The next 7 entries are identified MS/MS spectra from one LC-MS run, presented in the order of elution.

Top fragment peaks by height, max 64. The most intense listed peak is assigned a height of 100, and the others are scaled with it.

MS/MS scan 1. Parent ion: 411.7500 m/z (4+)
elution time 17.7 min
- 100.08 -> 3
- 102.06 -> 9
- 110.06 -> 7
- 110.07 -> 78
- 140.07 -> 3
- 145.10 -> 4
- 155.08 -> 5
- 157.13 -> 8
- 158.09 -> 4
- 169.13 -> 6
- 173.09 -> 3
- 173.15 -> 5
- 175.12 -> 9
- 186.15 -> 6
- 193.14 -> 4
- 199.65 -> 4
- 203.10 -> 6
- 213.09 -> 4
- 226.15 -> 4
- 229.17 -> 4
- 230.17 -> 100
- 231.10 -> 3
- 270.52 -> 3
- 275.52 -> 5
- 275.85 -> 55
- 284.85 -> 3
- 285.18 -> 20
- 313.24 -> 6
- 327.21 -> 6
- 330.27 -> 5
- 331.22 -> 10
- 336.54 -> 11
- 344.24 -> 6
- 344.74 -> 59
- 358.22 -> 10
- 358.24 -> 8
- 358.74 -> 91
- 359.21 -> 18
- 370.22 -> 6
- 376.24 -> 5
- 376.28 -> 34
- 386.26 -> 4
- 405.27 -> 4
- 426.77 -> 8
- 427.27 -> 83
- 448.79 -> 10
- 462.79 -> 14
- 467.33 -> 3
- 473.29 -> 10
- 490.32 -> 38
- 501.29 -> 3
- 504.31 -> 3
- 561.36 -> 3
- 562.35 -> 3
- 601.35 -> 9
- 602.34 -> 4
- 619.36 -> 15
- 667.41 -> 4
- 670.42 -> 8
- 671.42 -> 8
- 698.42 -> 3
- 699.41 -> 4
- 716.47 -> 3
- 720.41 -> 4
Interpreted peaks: y1 = 376.28, y2 = 490.32, y3 = 619.36, y4 = 720.41, b1 = 359.21, b2 = 716.47, b2 2+ = 358.74, b3 2+ = 427.27, b3 3+ = 285.18, b4 2+ = 462.79, y2-NH3 = 473.29, y3-H2O = 601.35, y3-NH3 = 602.34, b5-H2O 2+ = 504.31, a1 = 331.22, internal AT-CO = 145.10, internal AT-H2O = 155.08, internal AT = 173.09, internal TE-CO = 203.10, internal TE-H2O = 213.09, internal TE = 231.10, internal K[TMT6plex]HAT = 667.41, immonium E = 102.06, immonium H = 110.07, whole tag = 230.17
Top hit: [TMT6plex]-EK[TMT6plex]HATENK[TMT6plex]
ID confidence: 0.99
Molecular formula: C63[13C]12H125N16[15N]3O21

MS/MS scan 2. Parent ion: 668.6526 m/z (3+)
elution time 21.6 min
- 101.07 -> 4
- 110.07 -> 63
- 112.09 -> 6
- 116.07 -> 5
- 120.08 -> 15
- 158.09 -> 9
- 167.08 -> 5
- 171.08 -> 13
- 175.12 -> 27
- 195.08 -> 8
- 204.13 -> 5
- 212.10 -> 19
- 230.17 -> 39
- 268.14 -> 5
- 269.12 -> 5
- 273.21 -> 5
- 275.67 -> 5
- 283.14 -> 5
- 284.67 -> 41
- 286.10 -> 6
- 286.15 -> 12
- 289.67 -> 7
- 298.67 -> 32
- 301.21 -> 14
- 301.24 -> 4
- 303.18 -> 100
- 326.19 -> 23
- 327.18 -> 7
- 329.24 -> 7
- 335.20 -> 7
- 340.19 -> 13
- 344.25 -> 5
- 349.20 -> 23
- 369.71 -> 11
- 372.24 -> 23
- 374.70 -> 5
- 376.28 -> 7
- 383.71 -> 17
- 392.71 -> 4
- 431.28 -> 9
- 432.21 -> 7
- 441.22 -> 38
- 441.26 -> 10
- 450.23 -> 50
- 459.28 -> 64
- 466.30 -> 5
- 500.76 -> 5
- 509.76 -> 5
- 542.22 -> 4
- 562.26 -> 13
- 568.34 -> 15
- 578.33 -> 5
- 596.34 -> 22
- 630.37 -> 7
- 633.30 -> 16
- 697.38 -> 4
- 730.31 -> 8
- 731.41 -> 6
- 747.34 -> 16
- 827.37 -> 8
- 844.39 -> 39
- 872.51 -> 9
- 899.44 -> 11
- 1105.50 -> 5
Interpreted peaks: y1 = 175.12, y2 = 303.18, y5 = 562.26, y6 = 633.30, y7 = 747.34, y8 = 844.39, y10 = 1105.50, b1 = 301.21, b2 = 372.24, b3 = 459.28, b4 = 596.34, b4 2+ = 298.67, b5 = 697.38, b5 2+ = 349.20, b6 2+ = 392.71, b7 = 899.44, b7 2+ = 450.23, y1-NH3 = 158.09, y2-NH3 = 286.15, y7-NH3 = 730.31, y8-NH3 = 827.37, b3-H2O = 441.26, b4-H2O = 578.33, b4-H2O 2+ = 289.67, b5-H2O 2+ = 340.19, b6-H2O 2+ = 383.71, b7-H2O 2+ = 441.22, a1 = 273.21, a2 = 344.25, a3 = 431.28, a4 = 568.34, internal NP = 212.10, internal PNA = 283.14, internal PNAGSD = 542.22, immonium Q = 101.07, immonium H = 110.07, immonium R-NH3 = 112.09, immonium F = 120.08, whole tag = 230.17
Top hit: [TMT6plex]-AASHTSDFNPNAGSDQR
ID confidence: 0.99
Molecular formula: C79[13C]4H127N26[15N]O31 | Organism: Mus musculus

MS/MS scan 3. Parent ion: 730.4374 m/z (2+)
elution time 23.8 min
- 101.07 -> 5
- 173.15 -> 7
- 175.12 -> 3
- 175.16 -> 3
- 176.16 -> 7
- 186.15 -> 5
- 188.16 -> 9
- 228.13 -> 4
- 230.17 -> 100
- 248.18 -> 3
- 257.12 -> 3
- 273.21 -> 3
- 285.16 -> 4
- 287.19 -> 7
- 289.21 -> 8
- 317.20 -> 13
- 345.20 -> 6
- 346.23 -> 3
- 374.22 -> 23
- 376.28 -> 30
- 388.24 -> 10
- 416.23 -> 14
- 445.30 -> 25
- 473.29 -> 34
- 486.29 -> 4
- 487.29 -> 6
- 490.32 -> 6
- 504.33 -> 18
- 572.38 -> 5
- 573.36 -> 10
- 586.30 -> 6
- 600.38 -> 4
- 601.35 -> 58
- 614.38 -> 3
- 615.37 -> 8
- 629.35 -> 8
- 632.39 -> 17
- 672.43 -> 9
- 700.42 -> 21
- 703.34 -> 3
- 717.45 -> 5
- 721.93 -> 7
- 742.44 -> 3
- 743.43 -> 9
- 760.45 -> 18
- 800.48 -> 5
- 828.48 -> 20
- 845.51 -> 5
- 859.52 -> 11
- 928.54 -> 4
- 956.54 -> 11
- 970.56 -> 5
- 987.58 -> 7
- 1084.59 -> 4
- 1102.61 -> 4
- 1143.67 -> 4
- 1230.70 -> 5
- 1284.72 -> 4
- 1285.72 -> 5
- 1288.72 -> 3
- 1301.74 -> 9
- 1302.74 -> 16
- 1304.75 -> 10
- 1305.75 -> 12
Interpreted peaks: y1 = 376.28, y2 = 504.33, y3 = 632.39, y4 = 760.45, y5 = 859.52, y6 = 987.58, y8 = 1143.67, b1 = 317.20, b2 = 374.22, b3 = 473.29, b4 = 601.35, b5 = 700.42, b6 = 828.48, b7 = 956.54, b8 = 1084.59, y3-H2O = 614.38, y3-NH3 = 615.37, y4-H2O = 742.44, y4-NH3 = 743.43, y6-NH3 = 970.56, a1 = 289.21, a2 = 346.23, a3 = 445.30, a4 = 573.36, a5 = 672.43, a6 = 800.48, a7 = 928.54, parent-NH3 2+ = 721.93, internal VQ = 228.13, internal QQ = 257.12, internal GVQ = 285.16, immonium Q = 101.07, whole tag = 230.17
Top hit: [TMT6plex]-SGVQVQQQK[TMT6plex]
ID confidence: 0.99
Molecular formula: C57[13C]8H112N16[15N]2O19 | Organism: Mus musculus

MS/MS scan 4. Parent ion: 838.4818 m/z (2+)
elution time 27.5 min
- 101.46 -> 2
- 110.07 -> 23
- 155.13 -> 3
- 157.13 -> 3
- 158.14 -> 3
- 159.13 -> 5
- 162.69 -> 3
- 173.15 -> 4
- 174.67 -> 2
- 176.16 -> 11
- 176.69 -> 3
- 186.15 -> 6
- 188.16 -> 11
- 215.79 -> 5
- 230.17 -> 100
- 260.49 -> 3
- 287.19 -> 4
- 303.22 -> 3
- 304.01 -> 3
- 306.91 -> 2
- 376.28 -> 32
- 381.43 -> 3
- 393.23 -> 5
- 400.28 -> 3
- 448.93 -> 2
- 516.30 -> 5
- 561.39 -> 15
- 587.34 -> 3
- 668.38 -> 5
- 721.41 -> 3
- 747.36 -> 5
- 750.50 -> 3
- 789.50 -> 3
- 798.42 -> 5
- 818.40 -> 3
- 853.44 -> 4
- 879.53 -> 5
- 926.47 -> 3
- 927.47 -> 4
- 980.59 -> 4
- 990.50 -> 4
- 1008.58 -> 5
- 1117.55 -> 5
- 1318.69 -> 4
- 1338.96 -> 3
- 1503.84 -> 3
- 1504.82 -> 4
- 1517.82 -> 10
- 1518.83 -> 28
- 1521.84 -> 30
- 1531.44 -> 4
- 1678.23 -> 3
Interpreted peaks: y1 = 376.28, y3 = 668.38, y5 = 926.47, b1 = 393.23, b2 = 750.50, b3 = 879.53, b4 = 1008.58, a4 = 980.59, whole tag = 230.17
Top hit: [TMT6plex]-YK[TMT6plex]EEYEK[TMT6plex]
ID confidence: 0.90
Molecular formula: C69[13C]12H125N12[15N]3O22 | Organism: Mus musculus

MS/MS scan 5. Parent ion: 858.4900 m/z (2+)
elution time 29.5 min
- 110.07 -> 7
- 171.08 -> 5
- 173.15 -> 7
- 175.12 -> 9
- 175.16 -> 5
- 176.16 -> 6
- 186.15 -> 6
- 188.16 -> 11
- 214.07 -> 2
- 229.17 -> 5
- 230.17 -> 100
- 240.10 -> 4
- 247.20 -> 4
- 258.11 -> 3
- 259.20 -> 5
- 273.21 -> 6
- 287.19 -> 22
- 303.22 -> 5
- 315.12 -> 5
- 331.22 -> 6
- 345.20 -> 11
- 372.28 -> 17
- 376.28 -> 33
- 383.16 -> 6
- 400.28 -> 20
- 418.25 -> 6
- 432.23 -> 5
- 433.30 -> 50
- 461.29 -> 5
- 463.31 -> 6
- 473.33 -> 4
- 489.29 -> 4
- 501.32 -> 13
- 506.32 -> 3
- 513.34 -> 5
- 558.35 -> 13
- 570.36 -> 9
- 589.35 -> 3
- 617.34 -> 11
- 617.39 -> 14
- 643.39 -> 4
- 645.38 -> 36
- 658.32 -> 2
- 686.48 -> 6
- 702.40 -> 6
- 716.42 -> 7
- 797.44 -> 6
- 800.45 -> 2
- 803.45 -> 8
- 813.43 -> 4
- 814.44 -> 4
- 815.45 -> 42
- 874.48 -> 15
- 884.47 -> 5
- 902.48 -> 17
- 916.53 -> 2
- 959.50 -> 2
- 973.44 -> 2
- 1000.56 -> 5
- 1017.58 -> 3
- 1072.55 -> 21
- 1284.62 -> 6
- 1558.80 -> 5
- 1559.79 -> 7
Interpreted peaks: y1 = 376.28, y2 = 513.34, y3 = 570.36, y5 = 800.45, y7 = 1000.56, b1 = 331.22, b2 = 418.25, b3 = 489.29, b4 = 617.34, b5 = 716.42, b6 = 803.45, b7 = 916.53, b8 = 1017.58, a1 = 303.22, a3 = 461.29, a4 = 589.35, immonium H = 110.07, whole tag = 230.17
Top hit: [TMT6plex]-TSAQVSLTEGHK[TMT6plex]
ID confidence: 0.99
Molecular formula: C68[13C]8H128N18[15N]2O24 | Organism: Mus musculus

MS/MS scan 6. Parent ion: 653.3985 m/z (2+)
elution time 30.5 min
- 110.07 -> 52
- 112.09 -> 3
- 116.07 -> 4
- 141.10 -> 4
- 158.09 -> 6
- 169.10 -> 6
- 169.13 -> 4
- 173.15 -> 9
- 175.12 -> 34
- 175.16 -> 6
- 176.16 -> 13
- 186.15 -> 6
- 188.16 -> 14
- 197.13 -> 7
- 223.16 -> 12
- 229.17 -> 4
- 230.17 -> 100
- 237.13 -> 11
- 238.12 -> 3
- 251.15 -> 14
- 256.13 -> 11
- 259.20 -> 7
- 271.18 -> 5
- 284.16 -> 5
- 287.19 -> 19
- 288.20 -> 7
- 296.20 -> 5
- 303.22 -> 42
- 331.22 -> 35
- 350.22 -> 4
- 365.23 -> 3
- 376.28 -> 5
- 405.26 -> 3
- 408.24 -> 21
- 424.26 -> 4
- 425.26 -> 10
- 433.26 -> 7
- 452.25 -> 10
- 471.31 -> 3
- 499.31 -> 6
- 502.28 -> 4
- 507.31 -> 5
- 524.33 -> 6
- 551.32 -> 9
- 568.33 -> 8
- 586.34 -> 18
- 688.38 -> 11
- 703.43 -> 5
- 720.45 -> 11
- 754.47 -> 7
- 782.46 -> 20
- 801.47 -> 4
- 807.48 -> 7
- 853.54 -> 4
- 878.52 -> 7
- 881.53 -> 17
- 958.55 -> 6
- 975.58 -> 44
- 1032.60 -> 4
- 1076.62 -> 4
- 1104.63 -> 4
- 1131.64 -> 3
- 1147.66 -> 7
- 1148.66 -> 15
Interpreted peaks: y1 = 175.12, y2 = 288.20, y3 = 425.26, y4 = 524.33, y6 = 720.45, y7 = 807.48, y8 = 878.52, y9 = 975.58, b1 = 331.22, b3 = 499.31, b4 = 586.34, b6 = 782.46, b7 = 881.53, y1-NH3 = 158.09, y2-NH3 = 271.18, y3-NH3 = 408.24, y4-NH3 = 507.31, y6-NH3 = 703.43, y9-NH3 = 958.55, b4-H2O = 568.33, a1 = 303.22, a3 = 471.31, a6 = 754.47, a7 = 853.54, internal PA-CO = 141.10, internal PA = 169.10, internal PV-CO = 169.13, internal PV = 197.13, internal HI-CO = 223.16, internal VH = 237.13, internal PAS-H2O = 238.12, internal HI = 251.15, internal PAS = 256.13, internal SPV = 284.16, internal PVV = 296.20, internal VHI = 350.22, internal PVVH = 433.26, internal PASPV = 452.25, internal PASPVV = 551.32, immonium H = 110.07, immonium R-NH3 = 112.09, whole tag = 230.17
Top hit: [TMT6plex]-TPASPVVHIR
ID confidence: 0.99
Molecular formula: C56[13C]4H101N16[15N]O15 | Organism: Mus musculus

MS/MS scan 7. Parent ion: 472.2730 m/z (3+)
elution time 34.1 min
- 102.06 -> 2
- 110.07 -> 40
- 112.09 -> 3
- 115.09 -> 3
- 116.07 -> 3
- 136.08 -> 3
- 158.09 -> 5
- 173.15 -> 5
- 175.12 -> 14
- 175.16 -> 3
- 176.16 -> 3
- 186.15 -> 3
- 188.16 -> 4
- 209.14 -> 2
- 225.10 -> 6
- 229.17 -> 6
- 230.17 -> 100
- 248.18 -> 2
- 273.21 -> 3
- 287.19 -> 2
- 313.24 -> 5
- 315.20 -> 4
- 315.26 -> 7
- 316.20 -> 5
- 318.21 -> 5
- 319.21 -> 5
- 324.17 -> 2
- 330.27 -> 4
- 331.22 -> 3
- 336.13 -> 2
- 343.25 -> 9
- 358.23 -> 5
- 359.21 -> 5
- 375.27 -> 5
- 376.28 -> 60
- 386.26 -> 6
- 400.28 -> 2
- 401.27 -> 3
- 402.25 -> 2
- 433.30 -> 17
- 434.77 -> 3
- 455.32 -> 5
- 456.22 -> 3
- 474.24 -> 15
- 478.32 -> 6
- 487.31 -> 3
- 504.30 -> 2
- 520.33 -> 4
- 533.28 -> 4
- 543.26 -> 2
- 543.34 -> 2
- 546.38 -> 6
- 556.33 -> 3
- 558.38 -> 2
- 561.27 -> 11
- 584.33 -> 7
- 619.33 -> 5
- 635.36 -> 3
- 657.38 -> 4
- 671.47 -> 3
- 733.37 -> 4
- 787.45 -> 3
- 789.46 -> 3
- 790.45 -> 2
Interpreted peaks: y1 = 376.28, y2 = 433.30, y3 = 520.33, y4 = 635.36, b1 = 287.19, b2 = 358.23, b4 = 584.33, a4 = 556.33, immonium E = 102.06, whole tag = 230.17
Top hit: [TMT6plex]-GAPEVPDSGK[TMT6plex]
ID confidence: 0.99
Molecular formula: C56[13C]8H105N13[15N]2O20 | Organism: Mus musculus

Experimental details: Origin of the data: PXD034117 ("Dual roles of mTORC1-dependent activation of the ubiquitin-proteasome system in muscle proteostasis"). The sample was obtained from Mus musculus. Conditions of this sample: material: skeletal muscle. The digesting enzyme was trypsin. Acquisition was done on Q Exactive HF.